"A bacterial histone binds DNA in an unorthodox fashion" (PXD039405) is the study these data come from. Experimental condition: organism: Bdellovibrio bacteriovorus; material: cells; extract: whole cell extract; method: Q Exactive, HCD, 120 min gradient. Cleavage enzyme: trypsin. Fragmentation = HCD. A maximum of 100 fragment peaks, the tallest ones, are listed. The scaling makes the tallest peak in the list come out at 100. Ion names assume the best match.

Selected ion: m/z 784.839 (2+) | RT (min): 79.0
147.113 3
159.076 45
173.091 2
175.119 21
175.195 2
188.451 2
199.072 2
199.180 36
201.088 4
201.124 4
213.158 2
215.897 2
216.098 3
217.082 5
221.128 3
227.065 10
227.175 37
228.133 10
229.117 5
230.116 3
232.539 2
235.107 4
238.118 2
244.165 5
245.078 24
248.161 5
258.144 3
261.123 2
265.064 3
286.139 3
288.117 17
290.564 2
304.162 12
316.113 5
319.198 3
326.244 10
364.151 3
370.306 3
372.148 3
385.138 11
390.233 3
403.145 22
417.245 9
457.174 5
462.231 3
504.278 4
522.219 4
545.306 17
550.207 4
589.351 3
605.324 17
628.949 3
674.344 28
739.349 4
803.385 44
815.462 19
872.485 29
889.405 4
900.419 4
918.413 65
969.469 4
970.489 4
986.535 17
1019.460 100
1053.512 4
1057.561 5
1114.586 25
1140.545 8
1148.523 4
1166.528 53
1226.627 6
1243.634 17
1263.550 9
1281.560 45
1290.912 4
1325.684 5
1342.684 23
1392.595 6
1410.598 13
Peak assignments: 175.119 [y1], 304.162 [y2], 417.245 [y3], 545.306 [y4], 674.344 [y5], 803.385 [y6], 918.413 [y7], 1019.460 [y8], 1166.528 [y9], 1281.560 [y10], 1410.598 [y11], 159.076 [b2], 288.117 [b3], 403.145 [b4], 550.207 [b5], 1148.523 [y9-H2O], 1263.550 [y10-H2O], 1392.595 [y11-H2O], 385.138 [b4-H2O], 522.219 [a5], 173.091 [internal AE-CO], 199.072 [internal TD-H2O], 201.088 [internal AE], 217.082 [internal TD], 227.065 [internal ED-H2O], 245.078 [internal ED], 316.113 [internal AED], 364.151 [internal DFT]
Candidates:
#1 SAEDFTDEEQIER (secure, 99%)
Formula: C64H97N17O29
Monoisotopic mass: 1567.6638 Da
Matched intensity: 61%
Cleavages seen: 11 of 12
Source protein: Peptidase (B9G79_12430, A0A1Z3NA32)
Residues: 59-71
Protein's organism: Bdellovibrio bacteriovorus
Order not fixed by the main ion series: S1-A2
Likely interfering peptide: IIVEGANGPITNAATK, 2+, precursor 784.94. Ions: 147.113 [y1], 227.175 [b2], 248.161 [y2], 319.198 [y3], 326.244 [b3], 390.233 [y4], 504.278 [y5], 605.324 [y6], 815.462 [y8], 872.485 [y9], 1057.561 [y11], 1114.586 [y12], 1342.684 [y14]